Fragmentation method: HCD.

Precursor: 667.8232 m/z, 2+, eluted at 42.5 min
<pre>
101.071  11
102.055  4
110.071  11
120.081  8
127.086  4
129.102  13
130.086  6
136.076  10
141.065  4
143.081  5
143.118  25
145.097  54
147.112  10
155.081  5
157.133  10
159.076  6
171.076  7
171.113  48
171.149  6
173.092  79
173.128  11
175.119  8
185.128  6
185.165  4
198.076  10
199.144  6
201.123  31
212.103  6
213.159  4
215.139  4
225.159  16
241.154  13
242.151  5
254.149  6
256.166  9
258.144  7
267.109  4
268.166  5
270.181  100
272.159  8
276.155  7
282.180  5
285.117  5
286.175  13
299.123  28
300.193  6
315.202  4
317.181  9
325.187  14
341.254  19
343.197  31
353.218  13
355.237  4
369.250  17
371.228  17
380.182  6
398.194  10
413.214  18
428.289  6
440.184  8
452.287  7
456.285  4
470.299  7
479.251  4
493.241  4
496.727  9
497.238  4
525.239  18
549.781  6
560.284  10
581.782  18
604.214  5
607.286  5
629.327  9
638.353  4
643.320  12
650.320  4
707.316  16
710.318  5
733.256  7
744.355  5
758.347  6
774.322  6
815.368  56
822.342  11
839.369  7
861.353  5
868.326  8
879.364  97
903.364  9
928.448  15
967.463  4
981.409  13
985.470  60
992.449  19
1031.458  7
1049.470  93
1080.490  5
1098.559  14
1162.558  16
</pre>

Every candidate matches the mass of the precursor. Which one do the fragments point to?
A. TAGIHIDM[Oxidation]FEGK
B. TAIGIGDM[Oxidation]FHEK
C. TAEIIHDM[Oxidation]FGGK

B = TAIGIGDM[Oxidation]FHEK.

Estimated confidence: 99%
Identified fragments:
879.364: y7
1049.470: y9
173.092: b2
985.470: y9-CH4SO
815.368: y7-CH4SO
145.097: a2
171.113: internal IG
343.197: b4
143.118: internal IG-CO
992.449: y8
525.239: y9^2
581.782: y10^2
413.214: y3
707.316: y5
1162.558: y10
928.448: y8-CH4SO
325.187: b4-H2O
1098.559: y10-CH4SO
129.102: y1-H2O
286.175: b3
643.320: y5-CH4SO
110.071: H immonium
822.342: y6
147.112: y1
560.284: y4
157.133: internal AI-CO
496.727: y8^2
120.081: F immonium
440.184: y7^2
1031.458: y9-H2O
276.155: y2
258.144: y2-H2O
758.347: y6-CH4SO
130.086: y1-NH3
428.289: a5
549.781: y10-CH4SO^2
185.128: internal AI
268.166: b3-H2O
861.353: y7-H2O
242.151: internal AIG
155.081: b2-H2O
315.202: a4
493.241: y9-CH4SO^2
267.109: internal HE
102.055: E immonium
456.285: b5